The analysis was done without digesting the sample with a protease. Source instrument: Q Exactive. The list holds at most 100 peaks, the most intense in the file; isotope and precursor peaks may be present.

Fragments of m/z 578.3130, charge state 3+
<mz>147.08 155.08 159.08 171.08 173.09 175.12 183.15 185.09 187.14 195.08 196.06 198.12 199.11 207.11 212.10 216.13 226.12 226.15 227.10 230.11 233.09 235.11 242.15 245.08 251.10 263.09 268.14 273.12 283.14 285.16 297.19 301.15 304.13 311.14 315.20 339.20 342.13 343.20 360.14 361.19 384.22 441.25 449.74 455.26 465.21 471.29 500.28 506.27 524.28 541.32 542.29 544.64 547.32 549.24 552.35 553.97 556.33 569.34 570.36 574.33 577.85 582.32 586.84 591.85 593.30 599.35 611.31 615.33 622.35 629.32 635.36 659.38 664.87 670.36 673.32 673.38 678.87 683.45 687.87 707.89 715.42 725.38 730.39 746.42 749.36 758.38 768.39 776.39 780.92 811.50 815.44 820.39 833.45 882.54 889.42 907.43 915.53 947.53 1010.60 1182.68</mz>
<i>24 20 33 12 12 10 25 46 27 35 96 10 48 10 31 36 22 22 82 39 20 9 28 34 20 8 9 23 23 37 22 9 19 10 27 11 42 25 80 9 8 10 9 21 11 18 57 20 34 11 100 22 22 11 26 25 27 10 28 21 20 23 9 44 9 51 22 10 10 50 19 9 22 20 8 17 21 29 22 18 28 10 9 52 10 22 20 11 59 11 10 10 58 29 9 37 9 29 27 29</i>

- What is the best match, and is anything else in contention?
  KVDKVIQAQTAYSANP
Assignment confidence: 99%

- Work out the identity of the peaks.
  212.10  y2-H2O
230.11  y2
283.14  y3-H2O
301.15  y3
315.20  a3
343.20  b3
471.29  b4
547.32  b10-H2O 2+
552.35  b5-H2O
556.33  b10 2+
570.36  b5
591.85  b11 2+
664.87  b12-NH3 2+
673.38  b12 2+
683.45  b6
707.89  b13-H2O 2+
811.50  b7
882.54  b8
1010.60  b9
1182.68  b11

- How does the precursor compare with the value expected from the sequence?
  Error in ppm: +0.9 (calculated m/z 578.3125).

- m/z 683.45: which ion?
  m/z 683.45 corresponds to b6, i.e. the first 6 residues (KVDKVI), charge 1+.

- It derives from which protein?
  Syntenin-1 (Sdcbp, O08992, Mus musculus), residues 11 to 26.

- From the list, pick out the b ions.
  b3, b4, b5, b6, b7, b8, b9, b10, b11 and b12.